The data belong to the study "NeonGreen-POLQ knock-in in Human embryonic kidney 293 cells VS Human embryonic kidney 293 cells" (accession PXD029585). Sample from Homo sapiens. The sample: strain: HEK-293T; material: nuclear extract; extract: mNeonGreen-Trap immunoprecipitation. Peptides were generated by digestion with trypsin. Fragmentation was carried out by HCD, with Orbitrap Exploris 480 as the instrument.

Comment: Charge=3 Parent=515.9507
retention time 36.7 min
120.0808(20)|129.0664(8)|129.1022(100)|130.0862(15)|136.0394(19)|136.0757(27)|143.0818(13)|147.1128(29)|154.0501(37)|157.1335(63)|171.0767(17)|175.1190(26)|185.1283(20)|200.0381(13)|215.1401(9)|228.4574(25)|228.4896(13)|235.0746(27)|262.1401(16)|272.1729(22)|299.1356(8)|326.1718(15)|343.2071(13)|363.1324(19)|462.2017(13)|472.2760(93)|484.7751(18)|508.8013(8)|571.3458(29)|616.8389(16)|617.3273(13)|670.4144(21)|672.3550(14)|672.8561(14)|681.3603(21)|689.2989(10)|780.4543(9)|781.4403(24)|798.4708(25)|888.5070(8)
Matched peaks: y1-H2O 129.1022, a2 157.1335, y1 147.1128, y11++ 681.3603, b2 185.1283, y10++ 616.8389, y1-NH3 130.0862, y11-H2O++ isotope 672.8561, y11-H2O++ 672.3550, y7 888.5070, y8++ 508.8013
Best hit: ALESEKELEELKK
Confidence: probable, 90%
Modified residues: none | Cleavages seen: 5 of 12 | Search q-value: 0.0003 | Source protein: Centrosomal protein of 290 kDa (CEP290, O15078) | Residues: 1979-1991 | Protein's organism: Homo sapiens | Measured neutral mass: 1544.830 Da | Order taken from the database: A1-L2, S4-E5, E7-K12
Probably mixed in: SM(ox)QVVPLDK, charge 2, m/z 516.77; its peaks: b2 235.0746, y2 262.1401, b3 363.1324, b4 462.2017, y4 472.2760, y5 571.3458, y6 670.4144, y7 798.4708